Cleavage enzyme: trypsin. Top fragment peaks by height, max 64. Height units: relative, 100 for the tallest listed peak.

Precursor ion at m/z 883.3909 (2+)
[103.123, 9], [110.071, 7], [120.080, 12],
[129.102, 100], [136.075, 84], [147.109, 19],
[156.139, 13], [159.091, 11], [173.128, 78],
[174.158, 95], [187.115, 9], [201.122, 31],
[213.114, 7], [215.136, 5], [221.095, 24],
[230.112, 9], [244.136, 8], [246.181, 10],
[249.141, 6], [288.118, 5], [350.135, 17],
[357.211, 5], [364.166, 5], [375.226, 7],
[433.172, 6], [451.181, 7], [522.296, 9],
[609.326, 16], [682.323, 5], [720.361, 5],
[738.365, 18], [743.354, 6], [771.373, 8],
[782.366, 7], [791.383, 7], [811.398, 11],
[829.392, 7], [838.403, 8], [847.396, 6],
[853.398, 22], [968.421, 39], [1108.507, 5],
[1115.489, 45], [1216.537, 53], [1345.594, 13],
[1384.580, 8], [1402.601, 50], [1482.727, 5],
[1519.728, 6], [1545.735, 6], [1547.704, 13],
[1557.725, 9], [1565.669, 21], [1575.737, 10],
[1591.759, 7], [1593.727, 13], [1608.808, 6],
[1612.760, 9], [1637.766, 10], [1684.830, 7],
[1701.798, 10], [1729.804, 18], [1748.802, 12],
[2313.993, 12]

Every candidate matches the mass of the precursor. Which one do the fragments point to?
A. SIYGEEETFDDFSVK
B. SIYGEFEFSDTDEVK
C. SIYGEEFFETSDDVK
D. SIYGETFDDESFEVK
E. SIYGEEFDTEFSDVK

D, namely SIYGETFDDESFEVK. Compare the matched b and y ions: 6 for A, 7 for B, 6 for C, 13 for D and 6 for E.

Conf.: 0.99
Ion assignments: imm(F) = 120.080 | y1-18 = 129.102 | imm(Y) = 136.075 | a2 = 173.128 | b2 = 201.122 | y2 = 246.181 | int(GET) = 288.118 | int(YGE) = 350.135 | y3-18 = 357.211 | y3 = 375.226 | int(YGET) = 451.181 | y4 = 522.296 | y5 = 609.326 | y6-18 = 720.361 | y6 = 738.365 | y7 = 853.398 | y8 = 968.421 | y9 = 1115.489 | y10 = 1216.537 | y11 = 1345.594 | y12-18 = 1384.580 | y12 = 1402.601 | y13 = 1565.669